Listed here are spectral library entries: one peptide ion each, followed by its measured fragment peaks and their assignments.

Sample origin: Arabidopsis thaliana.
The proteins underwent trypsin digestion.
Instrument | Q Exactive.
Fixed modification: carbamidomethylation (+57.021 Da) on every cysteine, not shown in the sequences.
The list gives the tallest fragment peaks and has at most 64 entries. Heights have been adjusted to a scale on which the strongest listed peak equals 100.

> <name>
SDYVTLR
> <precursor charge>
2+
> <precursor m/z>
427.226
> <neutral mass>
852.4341
| idx | peak_mz | Intensity | Annotation |
| ----- | ----- | ----- | ----- |
| 1 | 60.045 | 18 | a1 |
| 2 | 70.030 | 1 |  |
| 3 | 70.066 | 23 |  |
| 4 | 72.081 | 23 | imm. V |
| 5 | 74.061 | 4 | imm. T |
| 6 | 84.045 | 9 |  |
| 7 | 84.081 | 20 |  |
| 8 | 86.097 | 62 | imm. L/I |
| 9 | 87.056 | 17 |  |
| 10 | 88.040 | 11 | imm. D |
| 11 | 110.072 | 25 |  |
| 12 | 113.071 | 3 |  |
| 13 | 115.050 | 11 |  |
| 14 | 116.071 | 3 |  |
| 15 | 120.081 | 64 |  |
| 16 | 129.066 | 3 |  |
| 17 | 129.102 | 20 |  |
| 18 | 130.087 | 5 |  |
| 19 | 131.082 | 6 |  |
| 20 | 136.076 | 100 | imm. Y |
| 21 | 143.118 | 7 |  |
| 22 | 147.112 | 9 |  |
| 23 | 157.061 | 35 |  |
| 24 | 158.092 | 12 | y1-17 |
| 25 | 159.092 | 4 |  |
| 26 | 169.134 | 5 |  |
| 27 | 174.087 | 6 |  |
| 28 | 175.071 | 20 | a2 |
| 29 | 175.119 | 52 | y1 |
| 30 | 177.102 | 8 |  |
| 31 | 187.144 | 4 | int(TL-28) |
| 32 | 203.066 | 13 | b2 |
| 33 | 215.138 | 4 | int(TL) |
| 34 | 223.155 | 6 |  |
| 35 | 235.143 | 9 |  |
| 36 | 251.101 | 1 |  |
| 37 | 251.149 | 3 |  |
| 38 | 271.174 | 3 | y2-17 |
| 39 | 288.202 | 4 | y2 |
| 40 | 322.187 | 6 |  |
| 41 | 389.251 | 31 | y3 |
| 42 | 435.271 | 10 |  |
| 43 | 488.318 | 27 | y4 |
| 44 | 543.287 | 1 |  |
| 45 | 550.298 | 6 |  |
| 46 | 600.381 | 1 |  |
| 47 | 651.381 | 25 | y5 |
| 48 | 652.371 | 3 |  |
Chance of being right: 99%